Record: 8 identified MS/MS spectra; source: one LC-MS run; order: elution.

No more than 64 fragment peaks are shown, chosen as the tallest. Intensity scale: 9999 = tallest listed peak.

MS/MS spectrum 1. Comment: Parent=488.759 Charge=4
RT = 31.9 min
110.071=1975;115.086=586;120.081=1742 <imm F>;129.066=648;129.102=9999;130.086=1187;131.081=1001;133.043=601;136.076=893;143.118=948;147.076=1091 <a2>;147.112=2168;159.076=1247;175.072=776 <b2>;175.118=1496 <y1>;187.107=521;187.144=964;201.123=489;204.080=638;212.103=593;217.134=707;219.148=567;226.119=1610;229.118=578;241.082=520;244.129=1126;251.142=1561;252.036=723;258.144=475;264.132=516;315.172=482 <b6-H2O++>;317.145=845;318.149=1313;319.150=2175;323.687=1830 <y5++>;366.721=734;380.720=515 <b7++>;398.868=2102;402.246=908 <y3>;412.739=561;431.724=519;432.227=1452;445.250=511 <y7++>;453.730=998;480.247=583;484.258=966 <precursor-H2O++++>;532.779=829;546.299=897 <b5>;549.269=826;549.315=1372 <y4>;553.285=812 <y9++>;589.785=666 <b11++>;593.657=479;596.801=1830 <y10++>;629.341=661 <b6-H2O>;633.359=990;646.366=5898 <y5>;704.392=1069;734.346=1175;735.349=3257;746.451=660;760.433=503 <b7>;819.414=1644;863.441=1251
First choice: SSSRKTISSEDKPFNLR, probability 0.99
Monoisotopic mass: 1951.0123 Da
Bonds covered: 10 of 16

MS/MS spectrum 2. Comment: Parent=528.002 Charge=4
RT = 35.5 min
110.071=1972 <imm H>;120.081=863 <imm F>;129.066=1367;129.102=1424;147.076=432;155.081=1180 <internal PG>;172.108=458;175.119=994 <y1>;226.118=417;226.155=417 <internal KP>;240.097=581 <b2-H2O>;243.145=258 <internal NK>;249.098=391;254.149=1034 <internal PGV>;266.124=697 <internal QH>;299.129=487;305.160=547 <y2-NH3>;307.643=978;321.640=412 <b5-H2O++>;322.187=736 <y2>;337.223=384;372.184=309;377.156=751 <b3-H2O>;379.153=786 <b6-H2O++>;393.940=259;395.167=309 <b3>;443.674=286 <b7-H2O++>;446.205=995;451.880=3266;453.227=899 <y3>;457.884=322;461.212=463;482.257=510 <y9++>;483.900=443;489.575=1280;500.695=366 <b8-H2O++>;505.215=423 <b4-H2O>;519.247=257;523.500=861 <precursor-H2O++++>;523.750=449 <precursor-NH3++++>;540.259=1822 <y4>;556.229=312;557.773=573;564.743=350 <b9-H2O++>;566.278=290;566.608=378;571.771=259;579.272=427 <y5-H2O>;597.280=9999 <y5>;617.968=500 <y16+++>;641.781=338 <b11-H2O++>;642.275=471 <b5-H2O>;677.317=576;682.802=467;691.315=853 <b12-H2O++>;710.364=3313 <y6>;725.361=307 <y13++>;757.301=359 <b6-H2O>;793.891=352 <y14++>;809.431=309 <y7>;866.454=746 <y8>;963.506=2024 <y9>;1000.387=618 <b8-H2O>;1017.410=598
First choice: EQHQHDENKPGVIGSMFR, probability 0.99
Monoisotopic mass: 2107.9858 Da
Bonds covered: 13 of 17

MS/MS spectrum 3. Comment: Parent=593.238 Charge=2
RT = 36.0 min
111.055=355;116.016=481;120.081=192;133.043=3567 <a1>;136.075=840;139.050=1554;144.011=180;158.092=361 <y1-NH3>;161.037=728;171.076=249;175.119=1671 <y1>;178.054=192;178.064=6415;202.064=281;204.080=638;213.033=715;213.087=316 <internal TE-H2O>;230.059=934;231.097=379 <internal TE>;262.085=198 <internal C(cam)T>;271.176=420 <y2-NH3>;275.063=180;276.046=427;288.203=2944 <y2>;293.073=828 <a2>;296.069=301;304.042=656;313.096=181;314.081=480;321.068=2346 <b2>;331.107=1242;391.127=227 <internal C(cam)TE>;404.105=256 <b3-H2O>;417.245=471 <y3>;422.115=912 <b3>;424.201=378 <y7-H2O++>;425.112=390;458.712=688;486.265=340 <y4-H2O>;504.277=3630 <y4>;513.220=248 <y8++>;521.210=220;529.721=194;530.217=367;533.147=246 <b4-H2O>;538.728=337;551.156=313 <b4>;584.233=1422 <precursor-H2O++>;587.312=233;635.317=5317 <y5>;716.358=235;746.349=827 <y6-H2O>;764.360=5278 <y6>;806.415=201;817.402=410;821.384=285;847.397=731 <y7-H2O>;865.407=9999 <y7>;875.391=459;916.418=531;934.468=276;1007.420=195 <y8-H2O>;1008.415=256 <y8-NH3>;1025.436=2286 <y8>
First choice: C(cam)C(cam)TEMSELR, probability 0.99
Monoisotopic mass: 1184.4624 Da
Bonds covered: 8 of 8
Source protein: 2S seed storage albumin protein (P19594)
Protein's organism: Glycine max

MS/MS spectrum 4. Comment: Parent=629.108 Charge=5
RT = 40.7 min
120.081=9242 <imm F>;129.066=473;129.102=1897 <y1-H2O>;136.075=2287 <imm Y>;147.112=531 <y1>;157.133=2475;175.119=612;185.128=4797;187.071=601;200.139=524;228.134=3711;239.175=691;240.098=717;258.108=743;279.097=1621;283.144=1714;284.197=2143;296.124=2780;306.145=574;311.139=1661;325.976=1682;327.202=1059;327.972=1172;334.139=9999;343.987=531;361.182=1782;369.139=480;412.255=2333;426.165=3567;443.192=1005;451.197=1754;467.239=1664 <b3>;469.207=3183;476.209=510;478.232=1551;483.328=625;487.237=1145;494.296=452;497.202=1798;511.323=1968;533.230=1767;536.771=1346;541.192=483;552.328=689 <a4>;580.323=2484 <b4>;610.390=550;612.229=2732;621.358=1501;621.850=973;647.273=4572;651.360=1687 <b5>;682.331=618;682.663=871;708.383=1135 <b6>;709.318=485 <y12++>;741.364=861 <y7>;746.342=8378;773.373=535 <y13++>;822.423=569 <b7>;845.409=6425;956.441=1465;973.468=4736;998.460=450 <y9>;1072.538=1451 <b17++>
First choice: RFYLAGNQEQEFLKYQQEQGGHQSQK, probability 0.90
Monoisotopic mass: 3140.5064 Da
Bonds covered: 10 of 25
Source protein: Glycinin G1 (GY1, P04776)
Protein's organism: Glycine max

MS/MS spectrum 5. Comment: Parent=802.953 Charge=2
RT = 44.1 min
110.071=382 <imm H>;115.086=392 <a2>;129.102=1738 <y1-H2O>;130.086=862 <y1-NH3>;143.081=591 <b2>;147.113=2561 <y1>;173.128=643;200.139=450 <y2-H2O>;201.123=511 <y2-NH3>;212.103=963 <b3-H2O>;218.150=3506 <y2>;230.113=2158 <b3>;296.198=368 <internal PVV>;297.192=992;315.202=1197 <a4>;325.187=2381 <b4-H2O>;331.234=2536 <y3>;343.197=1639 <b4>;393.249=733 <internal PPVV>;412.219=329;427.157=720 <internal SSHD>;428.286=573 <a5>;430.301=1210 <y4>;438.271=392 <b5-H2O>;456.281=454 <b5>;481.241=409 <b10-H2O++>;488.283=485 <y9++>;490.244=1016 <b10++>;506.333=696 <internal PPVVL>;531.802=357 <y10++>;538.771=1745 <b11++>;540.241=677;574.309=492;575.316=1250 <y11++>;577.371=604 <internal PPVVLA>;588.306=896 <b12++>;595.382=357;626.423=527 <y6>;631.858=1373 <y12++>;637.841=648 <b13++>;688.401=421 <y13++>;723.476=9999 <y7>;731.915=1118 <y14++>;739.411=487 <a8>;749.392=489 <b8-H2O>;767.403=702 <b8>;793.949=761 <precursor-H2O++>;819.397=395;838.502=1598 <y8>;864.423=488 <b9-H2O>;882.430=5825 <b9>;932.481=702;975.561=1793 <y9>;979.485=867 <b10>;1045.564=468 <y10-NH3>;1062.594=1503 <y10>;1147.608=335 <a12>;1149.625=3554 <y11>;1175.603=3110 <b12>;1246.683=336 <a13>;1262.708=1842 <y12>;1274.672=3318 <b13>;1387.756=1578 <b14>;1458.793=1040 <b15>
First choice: AASILSSHDPPVVLAK, probability 0.99
Monoisotopic mass: 1603.8934 Da
Bonds covered: 14 of 15

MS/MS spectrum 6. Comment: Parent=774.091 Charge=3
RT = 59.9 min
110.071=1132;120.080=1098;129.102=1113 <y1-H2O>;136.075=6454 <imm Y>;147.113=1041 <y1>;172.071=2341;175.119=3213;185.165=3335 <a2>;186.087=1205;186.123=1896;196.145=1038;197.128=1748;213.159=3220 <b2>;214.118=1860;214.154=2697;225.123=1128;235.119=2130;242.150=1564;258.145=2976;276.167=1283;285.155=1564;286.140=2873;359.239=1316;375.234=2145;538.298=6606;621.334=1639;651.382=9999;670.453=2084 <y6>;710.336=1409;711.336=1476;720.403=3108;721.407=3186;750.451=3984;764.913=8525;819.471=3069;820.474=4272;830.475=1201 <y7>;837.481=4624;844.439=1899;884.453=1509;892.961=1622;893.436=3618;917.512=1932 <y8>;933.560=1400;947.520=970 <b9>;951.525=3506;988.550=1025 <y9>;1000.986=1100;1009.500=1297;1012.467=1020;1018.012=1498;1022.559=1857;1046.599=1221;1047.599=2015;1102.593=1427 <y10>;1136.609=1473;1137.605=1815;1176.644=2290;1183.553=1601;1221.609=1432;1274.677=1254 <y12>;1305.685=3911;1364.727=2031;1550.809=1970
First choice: VLLGSVTNYVTANASC(cam)PITIVK, probability 0.90
Monoisotopic mass: 2319.2508 Da
Bonds covered: 9 of 21
Source protein: UspA domain-containing protein (LOC100499728, C6SVX3)
Protein's organism: Glycine max
Probably co-isolated: QLEENLVVFDLAR (2+, m/z 773.42): y1 175.119, b2 242.150, y3 359.239, y5 621.334, y6 720.403, y7 819.471, y9 1046.599

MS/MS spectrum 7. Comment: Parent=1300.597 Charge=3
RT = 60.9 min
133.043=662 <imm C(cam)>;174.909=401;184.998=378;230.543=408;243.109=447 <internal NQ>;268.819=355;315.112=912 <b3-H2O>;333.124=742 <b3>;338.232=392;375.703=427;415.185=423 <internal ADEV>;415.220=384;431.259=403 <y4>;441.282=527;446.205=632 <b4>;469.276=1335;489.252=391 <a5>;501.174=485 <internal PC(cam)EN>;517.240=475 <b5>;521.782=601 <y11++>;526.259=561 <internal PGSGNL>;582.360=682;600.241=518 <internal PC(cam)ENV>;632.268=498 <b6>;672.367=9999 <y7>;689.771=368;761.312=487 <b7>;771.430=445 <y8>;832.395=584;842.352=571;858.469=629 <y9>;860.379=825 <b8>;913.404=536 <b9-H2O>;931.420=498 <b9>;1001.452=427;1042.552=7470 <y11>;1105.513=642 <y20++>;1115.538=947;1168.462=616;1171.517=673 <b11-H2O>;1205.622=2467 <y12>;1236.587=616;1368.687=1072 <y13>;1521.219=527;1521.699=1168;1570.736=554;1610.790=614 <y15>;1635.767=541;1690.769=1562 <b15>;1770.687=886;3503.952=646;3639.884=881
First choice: ATC(cam)LADEVAEEIEKMPC(cam)ENVNQYYPSSVPGSGNLK, probability 0.90
Monoisotopic mass: 3898.7700 Da
Bonds covered: 16 of 34
Source protein: Uncharacterized GPI-anchored protein At5g19230-like domain-containing protein (LOC100306255, C6SYM8)
Protein's organism: Glycine max

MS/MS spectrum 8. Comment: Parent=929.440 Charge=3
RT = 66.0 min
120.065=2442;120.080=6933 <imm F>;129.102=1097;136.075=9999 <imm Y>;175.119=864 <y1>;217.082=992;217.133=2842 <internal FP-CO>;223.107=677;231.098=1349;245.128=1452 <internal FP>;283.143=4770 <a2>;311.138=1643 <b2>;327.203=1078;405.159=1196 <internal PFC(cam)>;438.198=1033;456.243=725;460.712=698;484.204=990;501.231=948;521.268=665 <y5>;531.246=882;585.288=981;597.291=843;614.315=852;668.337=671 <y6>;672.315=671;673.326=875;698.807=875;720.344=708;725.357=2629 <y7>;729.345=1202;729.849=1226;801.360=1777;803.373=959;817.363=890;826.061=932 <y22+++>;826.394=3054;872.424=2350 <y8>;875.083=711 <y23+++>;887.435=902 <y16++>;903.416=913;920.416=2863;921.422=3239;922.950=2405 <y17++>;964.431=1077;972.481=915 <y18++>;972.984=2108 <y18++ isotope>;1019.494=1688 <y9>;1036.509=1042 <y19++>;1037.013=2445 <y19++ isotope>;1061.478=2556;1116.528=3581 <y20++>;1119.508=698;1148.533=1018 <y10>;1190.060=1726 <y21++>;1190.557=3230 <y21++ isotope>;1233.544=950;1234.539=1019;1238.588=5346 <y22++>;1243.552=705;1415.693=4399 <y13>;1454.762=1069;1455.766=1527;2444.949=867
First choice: YFPFC(cam)QVASRDGPLEFFGFSTSAR, probability 0.99
Monoisotopic mass: 2785.2959 Da
Bonds covered: 16 of 23

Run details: The study tests bulk oilseed protein isolates from rapeseed, cottonseed and soybean as cheap replacements for recombinant albumin in serum-free media for bovine muscle stem cells. The isolates were characterized by shotgun proteomics to relate their protein composition to their function in culture. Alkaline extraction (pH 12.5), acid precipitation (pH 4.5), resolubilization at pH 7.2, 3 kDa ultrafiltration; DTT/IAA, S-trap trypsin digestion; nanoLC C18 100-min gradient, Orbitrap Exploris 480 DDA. Sample conditions: organism: Glycine max; material: soybean protein isolate; extract: alkaline extraction, acid precipitation, soluble at pH 7.2, ultrafiltration 3 kDa. Protein cleavage by trypsin. Acquisition: HCD on Orbitrap Exploris 480.